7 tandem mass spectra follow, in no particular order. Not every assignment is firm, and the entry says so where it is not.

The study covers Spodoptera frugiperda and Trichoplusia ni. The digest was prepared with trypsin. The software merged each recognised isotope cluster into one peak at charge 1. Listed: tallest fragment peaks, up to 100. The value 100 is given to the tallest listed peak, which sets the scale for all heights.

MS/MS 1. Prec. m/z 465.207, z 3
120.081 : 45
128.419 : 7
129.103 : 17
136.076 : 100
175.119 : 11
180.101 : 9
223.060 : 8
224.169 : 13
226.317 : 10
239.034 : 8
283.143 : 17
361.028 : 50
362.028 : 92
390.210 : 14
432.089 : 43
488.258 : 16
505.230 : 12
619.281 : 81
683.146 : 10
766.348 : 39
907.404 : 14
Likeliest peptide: no confident match

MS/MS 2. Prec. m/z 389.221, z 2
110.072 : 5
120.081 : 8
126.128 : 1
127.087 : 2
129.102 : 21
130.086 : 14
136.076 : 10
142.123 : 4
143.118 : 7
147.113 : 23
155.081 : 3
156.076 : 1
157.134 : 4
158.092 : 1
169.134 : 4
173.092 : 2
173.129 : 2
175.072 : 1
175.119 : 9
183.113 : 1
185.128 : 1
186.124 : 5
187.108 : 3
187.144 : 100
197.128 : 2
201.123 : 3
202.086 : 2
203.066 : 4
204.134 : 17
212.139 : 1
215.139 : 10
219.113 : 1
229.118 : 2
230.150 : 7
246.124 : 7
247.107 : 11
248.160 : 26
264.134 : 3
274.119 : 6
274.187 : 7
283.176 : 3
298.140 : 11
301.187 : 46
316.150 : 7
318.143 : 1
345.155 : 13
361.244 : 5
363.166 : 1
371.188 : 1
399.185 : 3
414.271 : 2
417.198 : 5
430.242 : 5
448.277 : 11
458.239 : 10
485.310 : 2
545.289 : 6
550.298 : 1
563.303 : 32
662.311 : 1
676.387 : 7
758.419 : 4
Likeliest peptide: TLDSLTK, probable
Formula: C33H60N8O13 | Cleavages seen: 6 of 6 | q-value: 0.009
Labelled peaks: y1 = 147.113, y2 = 248.160, y3 = 361.244, y4 = 448.277, y5 = 563.303, y6 = 676.387, b2 = 215.139, b4 = 417.198, y1-H2O = 129.102, y1-NH3 = 130.086, y2-H2O = 230.150, y5-H2O = 545.289, b2-H2O = 197.128, b4-H2O = 399.185, a2 = 187.144, internal SL-CO = 173.129, internal DS-CO = 175.072, internal SL-H2O = 183.113, internal SL = 201.123, internal DS = 203.066, internal LD = 229.118, internal LDS-H2O = 298.140, internal LDS = 316.150

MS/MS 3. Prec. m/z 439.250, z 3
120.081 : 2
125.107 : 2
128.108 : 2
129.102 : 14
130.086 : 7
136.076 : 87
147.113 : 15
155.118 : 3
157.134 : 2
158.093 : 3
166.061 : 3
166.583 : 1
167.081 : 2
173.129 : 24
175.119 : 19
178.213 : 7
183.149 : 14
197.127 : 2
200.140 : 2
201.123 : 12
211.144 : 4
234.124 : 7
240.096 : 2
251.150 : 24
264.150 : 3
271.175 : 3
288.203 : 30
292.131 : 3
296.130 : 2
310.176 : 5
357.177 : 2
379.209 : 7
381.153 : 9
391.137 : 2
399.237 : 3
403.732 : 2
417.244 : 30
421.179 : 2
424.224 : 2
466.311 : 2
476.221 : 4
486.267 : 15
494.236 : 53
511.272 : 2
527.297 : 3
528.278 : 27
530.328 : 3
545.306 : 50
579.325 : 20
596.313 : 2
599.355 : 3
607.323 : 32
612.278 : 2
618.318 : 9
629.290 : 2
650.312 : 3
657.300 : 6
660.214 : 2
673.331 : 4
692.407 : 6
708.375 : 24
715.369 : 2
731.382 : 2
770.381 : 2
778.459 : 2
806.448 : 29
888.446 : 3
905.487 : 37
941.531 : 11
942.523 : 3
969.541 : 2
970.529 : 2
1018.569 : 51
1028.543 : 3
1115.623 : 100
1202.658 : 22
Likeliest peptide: LSPLVRPENYK, confident
Formula: C60H98N16O17 | Cleavages seen: 8 of 10 | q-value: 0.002 | Source protein: Aminopeptidase (LOC113497103, A0A7E5VVD6)
Labelled peaks: y1 = 147.113, y2 = 310.176, y3 = 424.224, y5 = 650.312, y7 = 905.487, y8 = 1018.569, y9 = 1115.623, y10 = 1202.658, b2 = 201.123, y1-H2O = 129.102, y1-NH3 = 130.086, a2 = 173.129, internal PL-CO = 183.149, internal PL = 211.144, internal PLVRPE = 692.407, Y immonium = 136.076

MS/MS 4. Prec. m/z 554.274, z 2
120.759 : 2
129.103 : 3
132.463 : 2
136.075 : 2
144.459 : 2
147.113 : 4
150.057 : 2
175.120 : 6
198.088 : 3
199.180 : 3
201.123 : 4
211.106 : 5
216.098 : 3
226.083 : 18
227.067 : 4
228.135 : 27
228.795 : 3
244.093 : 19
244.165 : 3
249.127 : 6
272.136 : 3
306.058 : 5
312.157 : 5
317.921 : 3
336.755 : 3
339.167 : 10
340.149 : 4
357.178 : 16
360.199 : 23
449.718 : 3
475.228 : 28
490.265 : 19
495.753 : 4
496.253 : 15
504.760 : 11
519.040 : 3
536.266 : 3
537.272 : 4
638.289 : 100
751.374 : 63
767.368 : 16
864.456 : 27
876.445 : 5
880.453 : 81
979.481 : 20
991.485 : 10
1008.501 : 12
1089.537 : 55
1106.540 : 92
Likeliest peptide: QDIIYDANR, confident
Formula: C47H74N14O17 | Cleavages seen: 7 of 8 | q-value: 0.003 | Source protein: Neurexin-4 isoform X2 (LOC113501080, A0A7E5WB43)
Labelled peaks: y1 = 175.120, y3 = 360.199, y4 = 475.228, y5 = 638.289, y6 = 751.374, y7 = 864.456, y8 = 979.481, b2 = 244.093, b3 = 357.178, y2-NH3 = 272.136, b2-H2O = 226.083, b2-NH3 = 227.067, b3-H2O = 339.167, b3-NH3 = 340.149, a2 = 216.098, Y immonium = 136.075

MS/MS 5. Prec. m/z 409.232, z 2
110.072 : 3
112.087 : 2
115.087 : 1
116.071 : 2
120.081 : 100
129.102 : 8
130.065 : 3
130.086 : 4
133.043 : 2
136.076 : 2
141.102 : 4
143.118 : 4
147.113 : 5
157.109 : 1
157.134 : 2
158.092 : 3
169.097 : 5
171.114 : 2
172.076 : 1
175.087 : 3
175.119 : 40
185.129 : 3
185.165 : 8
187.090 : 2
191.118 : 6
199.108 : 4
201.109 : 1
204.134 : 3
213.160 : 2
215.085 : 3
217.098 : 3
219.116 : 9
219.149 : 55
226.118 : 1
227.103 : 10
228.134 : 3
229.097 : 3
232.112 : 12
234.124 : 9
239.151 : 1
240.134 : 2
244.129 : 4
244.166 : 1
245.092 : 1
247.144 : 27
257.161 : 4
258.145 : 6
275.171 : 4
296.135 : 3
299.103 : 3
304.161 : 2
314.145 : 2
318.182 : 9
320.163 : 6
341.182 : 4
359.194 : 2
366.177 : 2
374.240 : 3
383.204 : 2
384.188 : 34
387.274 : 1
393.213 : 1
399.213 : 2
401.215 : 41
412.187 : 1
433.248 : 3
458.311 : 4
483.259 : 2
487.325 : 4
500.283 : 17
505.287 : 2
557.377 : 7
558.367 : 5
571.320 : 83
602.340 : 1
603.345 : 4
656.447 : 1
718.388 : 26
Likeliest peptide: VFAVPER, probable
Formula: C38H60N10O10 | Cleavages seen: 6 of 6 | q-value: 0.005
Labelled peaks: y1 = 175.119, y2 = 304.161, y3 = 401.215, y4 = 500.283, y5 = 571.320, y6 = 718.388, b2 = 247.144, b3 = 318.182, y1-H2O = 157.109, y1-NH3 = 158.092, y3-H2O = 383.204, y3-NH3 = 384.188, y4-NH3 = 483.259, a2 = 219.149, internal AV-CO = 143.118, internal AV = 171.114, internal PE-CO = 199.108, internal PE = 227.103, R-NH3 immonium = 112.087, F immonium = 120.081

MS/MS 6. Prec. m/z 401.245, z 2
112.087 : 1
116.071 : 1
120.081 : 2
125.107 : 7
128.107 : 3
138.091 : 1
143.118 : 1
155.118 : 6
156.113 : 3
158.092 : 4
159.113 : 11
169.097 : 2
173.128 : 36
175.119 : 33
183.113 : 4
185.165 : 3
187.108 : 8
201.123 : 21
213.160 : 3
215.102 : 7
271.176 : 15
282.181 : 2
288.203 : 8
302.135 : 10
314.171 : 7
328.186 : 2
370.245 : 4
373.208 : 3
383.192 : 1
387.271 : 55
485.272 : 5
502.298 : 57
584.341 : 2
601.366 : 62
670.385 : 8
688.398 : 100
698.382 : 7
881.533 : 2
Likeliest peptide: LSVDVIR, confident
Formula: C35H64N10O11 | Cleavages seen: 6 of 6 | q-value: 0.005
Labelled peaks: y1 = 175.119, y2 = 288.203, y3 = 387.271, y4 = 502.298, y5 = 601.366, y6 = 688.398, b2 = 201.123, y1-NH3 = 158.092, y2-NH3 = 271.176, y3-NH3 = 370.245, y4-NH3 = 485.272, y5-NH3 = 584.341, y6-H2O = 670.385, b2-H2O = 183.113, b3-H2O = 282.181, a2 = 173.128, internal SV-CO = 159.113, internal SV-H2O = 169.097, internal VI-CO = 185.165, internal SV = 187.108, internal VI = 213.160, internal VD = 215.102, internal SVD = 302.135, internal VDV = 314.171, internal DVI = 328.186, R-NH3 immonium = 112.087

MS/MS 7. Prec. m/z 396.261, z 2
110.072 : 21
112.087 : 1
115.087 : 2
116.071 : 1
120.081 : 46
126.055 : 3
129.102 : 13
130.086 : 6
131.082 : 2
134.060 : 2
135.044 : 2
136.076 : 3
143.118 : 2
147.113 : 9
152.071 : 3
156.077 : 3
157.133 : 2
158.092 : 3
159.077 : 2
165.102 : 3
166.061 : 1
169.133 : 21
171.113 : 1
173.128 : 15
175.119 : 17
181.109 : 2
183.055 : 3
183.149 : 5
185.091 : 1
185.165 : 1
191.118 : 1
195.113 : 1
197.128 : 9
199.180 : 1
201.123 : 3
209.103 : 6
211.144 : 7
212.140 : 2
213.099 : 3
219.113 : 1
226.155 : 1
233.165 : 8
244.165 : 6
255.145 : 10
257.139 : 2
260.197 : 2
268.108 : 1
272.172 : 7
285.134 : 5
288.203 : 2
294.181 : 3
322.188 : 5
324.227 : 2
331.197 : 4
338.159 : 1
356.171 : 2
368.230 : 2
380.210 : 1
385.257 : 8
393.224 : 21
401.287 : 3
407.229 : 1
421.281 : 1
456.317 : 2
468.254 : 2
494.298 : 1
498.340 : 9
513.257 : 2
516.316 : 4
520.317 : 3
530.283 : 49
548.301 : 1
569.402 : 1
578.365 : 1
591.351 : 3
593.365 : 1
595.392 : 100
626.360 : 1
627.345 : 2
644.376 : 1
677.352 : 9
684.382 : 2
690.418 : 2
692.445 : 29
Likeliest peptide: VPPLLPR, probable
Formula: C38H66N10O8 | Cleavages seen: 6 of 6 | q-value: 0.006
Labelled peaks: y1 = 175.119, y2 = 272.172, y3 = 385.257, y4 = 498.340, y5 = 595.392, y6 = 692.445, b2 = 197.128, b3 = 294.181, y1-NH3 = 158.092, y2-NH3 = 255.145, y3-NH3 = 368.230, y5-NH3 = 578.365, a2 = 169.133, internal PLL = 324.227, internal PPLL = 421.281, R-NH3 immonium = 112.087